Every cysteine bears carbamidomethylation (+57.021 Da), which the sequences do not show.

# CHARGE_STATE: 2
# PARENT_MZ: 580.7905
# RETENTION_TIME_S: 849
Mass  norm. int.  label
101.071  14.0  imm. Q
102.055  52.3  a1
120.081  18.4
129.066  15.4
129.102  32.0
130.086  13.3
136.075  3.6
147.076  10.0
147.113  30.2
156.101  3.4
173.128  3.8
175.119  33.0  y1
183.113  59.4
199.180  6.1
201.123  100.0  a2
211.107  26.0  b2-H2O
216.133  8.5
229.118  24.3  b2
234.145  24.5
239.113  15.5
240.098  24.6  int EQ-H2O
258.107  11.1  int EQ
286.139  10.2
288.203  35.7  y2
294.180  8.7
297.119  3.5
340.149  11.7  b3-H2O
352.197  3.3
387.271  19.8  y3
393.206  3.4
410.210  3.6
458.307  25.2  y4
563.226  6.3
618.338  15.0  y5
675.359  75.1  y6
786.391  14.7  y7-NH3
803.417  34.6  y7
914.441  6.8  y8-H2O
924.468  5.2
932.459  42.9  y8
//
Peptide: EVEQGCAVLR
Assignment confidence: 0.99
Elemental formula: C47H81N15O17S | Monoisotopic mass: 1159.5656 Da | Precursor error: +0.8 ppm | Explained intensity: 66% | Bonds covered: 8 of 9 | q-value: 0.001 | From protein: Talin rod domain-containing protein 1 (TLNRD1, Q9H1K6) | Residues: 159-168 | Organism: Homo sapiens | Neutral mass: 1159.566 Da | Residues whose order the peaks leave open: E1-V2

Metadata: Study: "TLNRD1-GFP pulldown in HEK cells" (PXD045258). Taxon: Homo sapiens. The protease here was trypsin. Instrument = Orbitrap Fusion Lumos; fragmentation = HCD.